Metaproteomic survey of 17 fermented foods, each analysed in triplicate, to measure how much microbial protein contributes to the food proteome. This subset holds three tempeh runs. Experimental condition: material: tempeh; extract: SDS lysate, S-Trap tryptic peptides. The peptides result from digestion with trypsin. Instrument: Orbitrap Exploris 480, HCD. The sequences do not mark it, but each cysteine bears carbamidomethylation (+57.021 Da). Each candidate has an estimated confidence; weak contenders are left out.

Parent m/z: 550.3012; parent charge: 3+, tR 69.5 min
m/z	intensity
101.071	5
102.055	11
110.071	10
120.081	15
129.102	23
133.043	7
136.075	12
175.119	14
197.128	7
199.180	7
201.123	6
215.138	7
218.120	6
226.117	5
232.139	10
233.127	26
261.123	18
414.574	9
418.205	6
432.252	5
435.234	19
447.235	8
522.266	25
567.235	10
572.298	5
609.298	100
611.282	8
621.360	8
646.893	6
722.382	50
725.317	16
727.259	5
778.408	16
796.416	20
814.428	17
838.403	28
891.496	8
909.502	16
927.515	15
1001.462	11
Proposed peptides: {"ELDKGIGTIISSPYR": "90%"}
Modifications: none; Explained intensity: 61%; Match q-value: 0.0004; Residues the ladder does not order: E1-T8, P13-Y14
Identified fragments: 609.30 -> y5, 722.38 -> y6, 233.13 -> int(PY-CO), 522.27 -> y4, 796.42 -> b8-H2O, 435.23 -> y3, 261.12 -> int(PY), 814.43 -> b8, 909.50 -> b9-H2O, 927.52 -> b9, 175.12 -> y1, 136.08 -> immonium Y, 102.06 -> a1, 215.14 -> a2, 201.12 -> int(IS), 218.12 -> y3++, 418.21 -> y3-NH3